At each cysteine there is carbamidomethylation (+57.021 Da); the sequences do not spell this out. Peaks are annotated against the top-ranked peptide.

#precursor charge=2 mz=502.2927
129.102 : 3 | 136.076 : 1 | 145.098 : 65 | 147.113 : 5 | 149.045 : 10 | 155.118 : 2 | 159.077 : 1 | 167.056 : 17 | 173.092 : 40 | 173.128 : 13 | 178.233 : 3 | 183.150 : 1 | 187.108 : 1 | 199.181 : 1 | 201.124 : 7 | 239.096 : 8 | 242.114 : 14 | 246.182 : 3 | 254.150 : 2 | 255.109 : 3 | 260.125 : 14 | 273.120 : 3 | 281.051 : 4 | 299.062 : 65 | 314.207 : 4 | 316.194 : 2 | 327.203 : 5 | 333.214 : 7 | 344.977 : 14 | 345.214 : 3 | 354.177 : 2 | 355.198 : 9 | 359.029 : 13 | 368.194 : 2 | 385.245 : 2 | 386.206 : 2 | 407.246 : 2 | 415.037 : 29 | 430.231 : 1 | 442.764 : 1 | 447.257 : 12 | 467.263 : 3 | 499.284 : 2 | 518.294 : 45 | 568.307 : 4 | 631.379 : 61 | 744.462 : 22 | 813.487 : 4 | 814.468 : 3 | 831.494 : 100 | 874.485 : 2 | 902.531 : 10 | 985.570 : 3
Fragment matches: y1 147.113; y2 246.182; y3 333.214; y4 447.257; y5 518.294; y6 631.379; y6 2+ 316.194; y7 744.462; y8 831.494; y9 902.531; b2 173.092; b3 260.125; y1-H2O 129.102; y4-NH3 430.231; y8-H2O 813.487; y8-NH3 814.468; y8-H2O 2+ 407.246; y9-H2O 2+ 442.764; b3-H2O 242.114; b4-H2O 355.198; a2 145.098; AS internal 159.077; SL-CO internal 173.128; SV internal 187.108; SL internal 201.124; ANS-H2O internal 255.109; ANS internal 273.120; SLI internal 314.207; ASLI internal 385.245; IANS internal 386.206
Likeliest peptide: TASLIANSVK (confidence 99%)
Chemical formula: C43H78N12O15
Monoisotopic mass: 1002.5710 Da
Bond coverage: 9 of 9
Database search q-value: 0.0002
Stretches of unproven order: none

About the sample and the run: Organisms in this study: Spodoptera frugiperda and Trichoplusia ni. The proteins were cleaved with trypsin. These are deconvoluted peaks, so an ion of higher charge, the precursor included, can appear at its 1+ m/z.